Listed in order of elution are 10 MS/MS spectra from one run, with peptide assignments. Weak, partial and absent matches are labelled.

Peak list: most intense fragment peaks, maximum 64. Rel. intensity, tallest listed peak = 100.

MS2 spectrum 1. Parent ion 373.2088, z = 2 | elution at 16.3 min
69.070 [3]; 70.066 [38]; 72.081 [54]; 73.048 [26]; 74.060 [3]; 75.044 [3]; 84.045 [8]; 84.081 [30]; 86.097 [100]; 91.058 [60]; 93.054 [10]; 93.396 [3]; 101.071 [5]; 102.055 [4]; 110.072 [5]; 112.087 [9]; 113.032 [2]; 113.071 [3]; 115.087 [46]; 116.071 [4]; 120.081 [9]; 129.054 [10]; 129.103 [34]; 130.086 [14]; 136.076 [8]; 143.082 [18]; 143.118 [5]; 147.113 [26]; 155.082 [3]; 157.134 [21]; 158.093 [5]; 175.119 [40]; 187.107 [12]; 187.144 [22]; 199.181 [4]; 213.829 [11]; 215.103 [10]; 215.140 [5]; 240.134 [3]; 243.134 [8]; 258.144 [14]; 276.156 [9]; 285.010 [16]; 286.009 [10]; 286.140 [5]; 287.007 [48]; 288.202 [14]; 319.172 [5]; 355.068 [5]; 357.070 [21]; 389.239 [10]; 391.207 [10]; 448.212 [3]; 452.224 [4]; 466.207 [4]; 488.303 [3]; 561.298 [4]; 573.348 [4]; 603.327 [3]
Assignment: AADVLEK
How sure: 0.85
Modifications: none
Calculated mass: 744.4018 Da
Protein match: Formylmethanofuran dehydrogenase, subunit B (SAMN04488557_3753, A0A1I7NVC1)
What each peak is: imm(V) (72.081), imm(E-H2O) (84.045), imm(K-NH3) (84.081), imm(L/I) (86.097), imm(E) (102.055), a2+ (115.087), y1-H2O+ (129.103), y1-NH3+ (130.086), b2+ (143.082), y1+ (147.113), y2-H2O+ (258.144), y2+ (276.156), internal-ADV (286.140), y3+ (389.239), y4+ (488.303), y5+ (603.327)

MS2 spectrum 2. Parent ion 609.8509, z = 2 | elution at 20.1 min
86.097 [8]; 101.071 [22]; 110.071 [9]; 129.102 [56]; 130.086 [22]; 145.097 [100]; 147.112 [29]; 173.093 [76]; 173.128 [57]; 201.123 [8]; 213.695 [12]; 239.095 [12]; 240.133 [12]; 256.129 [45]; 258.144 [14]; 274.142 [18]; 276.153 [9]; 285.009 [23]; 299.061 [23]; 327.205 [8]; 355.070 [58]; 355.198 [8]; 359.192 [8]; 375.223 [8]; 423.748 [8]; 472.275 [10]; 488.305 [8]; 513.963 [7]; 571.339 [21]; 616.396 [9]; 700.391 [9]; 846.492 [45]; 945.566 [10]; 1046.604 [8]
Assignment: unknown

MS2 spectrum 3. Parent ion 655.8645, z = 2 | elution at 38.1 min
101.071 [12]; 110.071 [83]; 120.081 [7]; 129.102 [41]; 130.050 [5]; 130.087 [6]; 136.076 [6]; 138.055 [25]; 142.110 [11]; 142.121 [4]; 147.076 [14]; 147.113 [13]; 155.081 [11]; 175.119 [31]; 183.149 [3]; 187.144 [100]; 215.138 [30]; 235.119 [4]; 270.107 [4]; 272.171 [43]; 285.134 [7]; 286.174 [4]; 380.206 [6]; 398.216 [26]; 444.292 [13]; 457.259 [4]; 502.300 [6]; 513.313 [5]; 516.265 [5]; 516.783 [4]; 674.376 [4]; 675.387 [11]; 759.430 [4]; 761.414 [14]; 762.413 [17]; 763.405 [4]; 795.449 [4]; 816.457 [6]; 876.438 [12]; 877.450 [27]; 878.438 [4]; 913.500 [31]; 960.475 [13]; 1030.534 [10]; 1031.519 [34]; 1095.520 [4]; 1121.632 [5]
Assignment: IFHPGGSLGANLK
How sure: 0.85
Modifications: none
Calculated mass: 1309.7143 Da
What each peak is: imm(H) (110.071), imm(F) (120.081), y1-H2O+ (129.102), y1-NH3+ (130.087), y1+ (147.113), b3-H2O+ (380.206), b3+ (398.216), y10++ (457.259), y5+ (502.300), y11-H2O++ (516.783), y8+ (759.430), y9+ (816.457), y10+ (913.500)
Likely co-fragmented peptide: TIAM[+15.9949]DSTEGLVR [z=2] - y1+ (175.119), b2+ (215.138), b3+ (286.174), y4+ (444.292), y7+ (761.414), y8+ (876.438)

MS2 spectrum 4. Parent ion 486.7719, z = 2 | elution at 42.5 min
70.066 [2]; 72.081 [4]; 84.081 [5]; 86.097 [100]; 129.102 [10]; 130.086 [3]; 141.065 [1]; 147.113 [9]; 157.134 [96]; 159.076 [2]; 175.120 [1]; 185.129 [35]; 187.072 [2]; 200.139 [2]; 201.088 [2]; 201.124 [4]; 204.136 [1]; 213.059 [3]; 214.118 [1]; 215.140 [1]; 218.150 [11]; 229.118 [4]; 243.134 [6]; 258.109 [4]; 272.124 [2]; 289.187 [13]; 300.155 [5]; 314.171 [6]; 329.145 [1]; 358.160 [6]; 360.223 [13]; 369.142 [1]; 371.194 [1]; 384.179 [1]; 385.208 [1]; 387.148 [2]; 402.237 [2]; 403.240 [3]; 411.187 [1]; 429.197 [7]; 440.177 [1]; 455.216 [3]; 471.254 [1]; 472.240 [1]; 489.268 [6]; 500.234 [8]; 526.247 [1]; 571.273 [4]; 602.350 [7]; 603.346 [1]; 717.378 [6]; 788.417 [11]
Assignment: EAVEAIAAAK
How sure: 0.98
Modifications: none
Calculated mass: 971.5288 Da
What each peak is: imm(V) (72.081), imm(K-NH3) (84.081), imm(L/I) (86.097), y1-H2O+ (129.102), y1-NH3+ (130.086), y1+ (147.113), internal-AI-CO (157.134), internal-AI (185.129), y2-H2O+ (200.139), b2+ (201.088), y2-NH3+ (201.124), internal-AAA (214.118), y2+ (218.150), internal-VE (229.118), y3+ (289.187), b3+ (300.155), internal-EAI (314.171), y4+ (360.223), internal-AVEA (371.194), internal-EAIA (385.208), b4-H2O+ (411.187), b4+ (429.197), a5+ (472.240), b5+ (500.234)

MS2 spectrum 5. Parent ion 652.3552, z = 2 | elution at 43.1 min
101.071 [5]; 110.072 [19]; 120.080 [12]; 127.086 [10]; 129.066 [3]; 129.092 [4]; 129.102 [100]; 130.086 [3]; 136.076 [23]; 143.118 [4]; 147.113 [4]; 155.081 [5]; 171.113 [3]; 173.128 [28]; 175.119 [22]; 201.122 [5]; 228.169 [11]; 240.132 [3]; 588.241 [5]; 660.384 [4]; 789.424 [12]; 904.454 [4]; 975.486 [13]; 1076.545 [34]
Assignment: unidentified

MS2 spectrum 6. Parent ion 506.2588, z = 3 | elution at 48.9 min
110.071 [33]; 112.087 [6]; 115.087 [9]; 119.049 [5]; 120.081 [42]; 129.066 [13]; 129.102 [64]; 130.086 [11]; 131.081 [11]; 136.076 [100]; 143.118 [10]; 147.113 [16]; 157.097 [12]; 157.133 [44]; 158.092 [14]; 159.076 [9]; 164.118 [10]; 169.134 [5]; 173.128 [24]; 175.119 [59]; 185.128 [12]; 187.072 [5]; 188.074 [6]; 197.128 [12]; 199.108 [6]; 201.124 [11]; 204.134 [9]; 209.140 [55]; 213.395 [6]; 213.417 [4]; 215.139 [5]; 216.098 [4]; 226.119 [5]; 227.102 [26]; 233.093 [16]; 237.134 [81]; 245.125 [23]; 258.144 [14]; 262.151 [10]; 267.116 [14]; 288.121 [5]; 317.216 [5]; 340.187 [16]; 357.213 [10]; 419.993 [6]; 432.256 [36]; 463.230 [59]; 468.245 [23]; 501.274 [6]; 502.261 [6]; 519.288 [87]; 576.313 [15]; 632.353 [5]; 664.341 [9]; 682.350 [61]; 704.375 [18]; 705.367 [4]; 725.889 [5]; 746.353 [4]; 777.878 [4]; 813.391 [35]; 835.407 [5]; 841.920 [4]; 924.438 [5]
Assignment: no reliable match

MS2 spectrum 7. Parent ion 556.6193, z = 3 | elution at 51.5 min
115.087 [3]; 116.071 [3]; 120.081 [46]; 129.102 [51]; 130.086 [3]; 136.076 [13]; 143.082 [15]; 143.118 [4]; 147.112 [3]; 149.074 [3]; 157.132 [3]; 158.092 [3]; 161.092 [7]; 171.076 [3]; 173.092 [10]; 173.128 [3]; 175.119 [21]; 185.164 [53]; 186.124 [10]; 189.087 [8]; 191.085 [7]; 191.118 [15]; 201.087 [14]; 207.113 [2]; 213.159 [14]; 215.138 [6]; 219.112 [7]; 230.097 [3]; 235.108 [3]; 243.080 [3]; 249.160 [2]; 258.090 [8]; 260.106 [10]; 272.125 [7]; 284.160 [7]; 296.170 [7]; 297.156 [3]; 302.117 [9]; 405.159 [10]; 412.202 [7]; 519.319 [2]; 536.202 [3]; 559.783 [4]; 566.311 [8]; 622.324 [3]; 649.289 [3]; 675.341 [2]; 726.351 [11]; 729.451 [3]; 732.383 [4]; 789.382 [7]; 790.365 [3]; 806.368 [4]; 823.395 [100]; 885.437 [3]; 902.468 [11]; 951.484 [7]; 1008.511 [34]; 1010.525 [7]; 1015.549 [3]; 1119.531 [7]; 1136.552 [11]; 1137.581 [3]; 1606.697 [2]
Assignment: VLTAM[+15.9949]QGKPC[+57.0215]FMLR
How sure: 0.99
Modifications: oxidation on M5 and carbamidomethylation on C10
Calculated mass: 1666.8357 Da
What each peak is: imm(F) (120.081), y1-NH3+ (158.092), internal-TA (173.092), y1+ (175.119), a2+ (185.164), internal-GK (186.124), b2+ (213.159), internal-LT (215.138), internal-PC[+57.0215]-CO (230.097), internal-PC[+57.0215] (258.090), internal-PC[+57.0215]F (405.159), y6++ (412.202), internal-PC[+57.0215]FM (536.202), y4+ (566.311), y6-NH3+ (806.368), y6+ (823.395), y7+ (951.484), y8+ (1008.511), y9-NH3+ (1119.531)
Likely co-fragmented peptide: FAAEAYILNKEEGGR [z=3] - b2+ (219.112), y6+ (675.341), y7+ (789.382), y8+ (902.468), y9+ (1015.549)

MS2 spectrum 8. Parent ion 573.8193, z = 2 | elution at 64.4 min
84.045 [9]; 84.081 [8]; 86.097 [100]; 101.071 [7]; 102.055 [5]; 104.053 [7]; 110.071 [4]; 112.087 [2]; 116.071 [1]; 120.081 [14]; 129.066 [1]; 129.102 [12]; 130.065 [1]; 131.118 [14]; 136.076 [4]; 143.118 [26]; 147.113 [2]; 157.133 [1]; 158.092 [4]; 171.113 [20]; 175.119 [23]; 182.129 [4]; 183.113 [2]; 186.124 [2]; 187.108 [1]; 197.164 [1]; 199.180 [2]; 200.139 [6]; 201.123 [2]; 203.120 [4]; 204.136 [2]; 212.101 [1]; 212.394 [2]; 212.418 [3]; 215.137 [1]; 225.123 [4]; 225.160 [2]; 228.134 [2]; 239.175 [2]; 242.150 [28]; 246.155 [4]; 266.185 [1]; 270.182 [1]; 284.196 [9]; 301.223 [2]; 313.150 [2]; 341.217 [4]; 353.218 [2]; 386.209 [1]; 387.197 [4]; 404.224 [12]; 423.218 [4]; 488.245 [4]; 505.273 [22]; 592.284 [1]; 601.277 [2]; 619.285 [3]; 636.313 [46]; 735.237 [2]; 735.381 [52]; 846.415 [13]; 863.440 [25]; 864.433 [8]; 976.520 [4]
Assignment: VAAVASIMTQR
How sure: 0.60
What each peak is: imm(Q-NH3) (84.045), imm(L/I) (86.097), imm(Q) (101.071), imm(M) (104.053), imm(R-NH3) (112.087), a2+ (143.118), y1-NH3+ (158.092), b2+ (171.113), y1+ (175.119), internal-SI-H2O (183.113), internal-SI (201.123), b3+ (242.150), b4+ (341.217), y3-NH3+ (387.197), y3+ (404.224), y6+ (735.381), y9+ (976.520)

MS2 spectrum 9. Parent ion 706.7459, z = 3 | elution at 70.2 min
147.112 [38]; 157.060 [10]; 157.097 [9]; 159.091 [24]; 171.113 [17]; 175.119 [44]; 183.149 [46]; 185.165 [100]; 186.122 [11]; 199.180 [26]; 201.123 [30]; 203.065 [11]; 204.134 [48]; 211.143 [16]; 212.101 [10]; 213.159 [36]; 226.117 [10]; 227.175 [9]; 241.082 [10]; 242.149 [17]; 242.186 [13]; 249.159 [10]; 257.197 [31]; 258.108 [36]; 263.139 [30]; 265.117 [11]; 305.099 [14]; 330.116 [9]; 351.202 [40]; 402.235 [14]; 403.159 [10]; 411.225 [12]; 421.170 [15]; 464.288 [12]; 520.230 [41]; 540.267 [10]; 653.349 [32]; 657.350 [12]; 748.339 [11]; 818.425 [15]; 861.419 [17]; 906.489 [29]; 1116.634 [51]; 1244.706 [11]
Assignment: VIQEYIKKPLAEELLFGK
How sure: 0.90
Modifications: none
Calculated mass: 2117.2136 Da
Protein match: ATP-dependent Clp protease ATP-binding subunit ClpA (SAMN04488557_0959, A0A1I7N0T6)
What each peak is: y1+ (147.112), a2+ (185.165), y2-H2O+ (186.122), y2+ (204.134), b2+ (213.159), y3+ (351.202), internal-QEY-H2O (403.159), internal-PLAE (411.225), internal-QEY (421.170), y4+ (464.288), internal-PLAEE (540.267), internal-PLAEEL (653.349), y7-NH3+ (818.425), y8+ (906.489), y10+ (1116.634)

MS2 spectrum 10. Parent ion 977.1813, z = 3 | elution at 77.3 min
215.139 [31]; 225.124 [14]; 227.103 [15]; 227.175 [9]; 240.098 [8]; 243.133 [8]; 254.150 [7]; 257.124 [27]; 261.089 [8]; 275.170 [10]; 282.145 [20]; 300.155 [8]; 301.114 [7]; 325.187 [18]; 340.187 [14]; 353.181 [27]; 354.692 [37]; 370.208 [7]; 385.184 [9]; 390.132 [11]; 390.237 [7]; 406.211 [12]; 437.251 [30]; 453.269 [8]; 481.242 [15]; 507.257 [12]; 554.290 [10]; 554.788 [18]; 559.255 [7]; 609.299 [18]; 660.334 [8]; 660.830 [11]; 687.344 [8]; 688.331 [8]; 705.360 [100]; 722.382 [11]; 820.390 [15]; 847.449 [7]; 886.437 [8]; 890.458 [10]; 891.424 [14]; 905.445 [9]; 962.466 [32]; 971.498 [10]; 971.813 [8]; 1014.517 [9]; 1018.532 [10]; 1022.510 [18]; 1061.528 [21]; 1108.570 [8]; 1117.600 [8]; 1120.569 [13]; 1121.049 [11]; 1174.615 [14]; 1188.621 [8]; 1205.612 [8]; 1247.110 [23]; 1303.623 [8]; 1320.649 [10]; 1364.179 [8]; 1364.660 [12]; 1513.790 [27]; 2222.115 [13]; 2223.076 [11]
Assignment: none found

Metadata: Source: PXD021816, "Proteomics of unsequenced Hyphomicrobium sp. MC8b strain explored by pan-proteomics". Source organism: Hyphomicrobium sp. MC8b. Conditions of this sample: strain: MC8b; material: cells; medium: mineral minimal medium; time: exponential phase; genome: PRJEB40967. The protease here was trypsin. Acquisition instrument: Q Exactive HF.